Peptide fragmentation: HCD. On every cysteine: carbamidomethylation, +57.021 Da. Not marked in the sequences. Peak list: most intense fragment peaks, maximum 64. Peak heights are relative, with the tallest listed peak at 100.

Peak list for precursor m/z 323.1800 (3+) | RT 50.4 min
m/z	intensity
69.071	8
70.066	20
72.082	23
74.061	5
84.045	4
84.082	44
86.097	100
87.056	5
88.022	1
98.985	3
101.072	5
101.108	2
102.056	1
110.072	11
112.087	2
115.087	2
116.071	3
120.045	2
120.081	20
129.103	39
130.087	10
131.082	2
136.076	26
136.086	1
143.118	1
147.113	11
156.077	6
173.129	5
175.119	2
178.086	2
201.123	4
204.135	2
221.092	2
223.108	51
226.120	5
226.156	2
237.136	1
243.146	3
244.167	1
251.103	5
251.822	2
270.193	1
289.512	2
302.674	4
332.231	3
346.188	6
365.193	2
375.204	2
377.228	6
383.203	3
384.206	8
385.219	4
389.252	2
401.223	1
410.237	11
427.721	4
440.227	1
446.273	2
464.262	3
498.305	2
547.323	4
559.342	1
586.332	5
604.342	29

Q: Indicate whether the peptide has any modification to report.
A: No.

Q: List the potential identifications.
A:
1) ISYGTNKGK (99%)

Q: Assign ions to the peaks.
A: y1(2+) (74.06), imm(K-NH3) (84.08), imm(L/I) (86.10), imm(N) (87.06), imm(K) (101.11), y1-H2O (129.10), y1-NH3 (130.09), imm(Y) (136.08), y1 (147.11), a2 (173.13), b2 (201.12), y2 (204.14), internal YG (221.09), internal SY-CO (223.11), internal NK (243.15), internal SY (251.10), y6(2+) (302.67), y3 (332.23), y7-H2O(2+) (375.20), y7(2+) (384.21), y8(2+) (427.72), y4 (446.27), y5 (547.32), y6-H2O (586.33), y6 (604.34)

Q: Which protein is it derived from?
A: SWI/SNF-related matrix-associated actin-dependent regulator of chromatin subfamily A member 5 (SMARCA5, O60264), residues 937 to 945.

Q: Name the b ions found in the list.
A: b2.

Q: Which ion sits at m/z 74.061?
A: You are looking at y1(2+) at m/z 74.061, which corresponds to the last residue (K), charge 2+.

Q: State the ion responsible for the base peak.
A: The ion imm(L/I) gives the peak at m/z 86.097; it corresponds to the immonium ion of leucine or isoleucine.